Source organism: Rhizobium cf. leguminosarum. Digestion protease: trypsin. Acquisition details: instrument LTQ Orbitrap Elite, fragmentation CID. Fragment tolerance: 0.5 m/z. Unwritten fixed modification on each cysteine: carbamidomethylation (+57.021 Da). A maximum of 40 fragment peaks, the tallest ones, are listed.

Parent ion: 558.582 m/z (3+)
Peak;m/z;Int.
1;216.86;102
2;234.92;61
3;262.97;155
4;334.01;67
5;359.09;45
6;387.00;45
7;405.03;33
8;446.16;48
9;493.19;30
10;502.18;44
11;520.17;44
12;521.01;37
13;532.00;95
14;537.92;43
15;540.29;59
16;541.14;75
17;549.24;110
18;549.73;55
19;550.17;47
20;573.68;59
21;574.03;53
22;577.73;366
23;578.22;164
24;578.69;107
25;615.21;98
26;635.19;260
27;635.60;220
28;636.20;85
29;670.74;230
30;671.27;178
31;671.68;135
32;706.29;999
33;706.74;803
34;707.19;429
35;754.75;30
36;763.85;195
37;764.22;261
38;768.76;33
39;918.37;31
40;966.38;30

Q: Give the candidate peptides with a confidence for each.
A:
* FDAADPYWFDRDR (confidence 99%)

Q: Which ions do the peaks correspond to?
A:
b2 262.97
b3 334.01
b4 405.03
y3 446.16
b5-18 502.18
b5 520.17
y8^2 577.73
b10^2 615.21
y9^2 635.19
y10^2 670.74
y11^2 706.29
y12^2 764.22
b8 966.38

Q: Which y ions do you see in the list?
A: y3, y8, y9, y10, y11 and y12.

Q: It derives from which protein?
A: Transketolase (A4U53_31580, A0A179BEF2, Rhizobium leguminosarum), residues 62 to 74; number of other genes with the same peptide: 2.

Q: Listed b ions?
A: b2, b3, b4, b5, b8 and b10.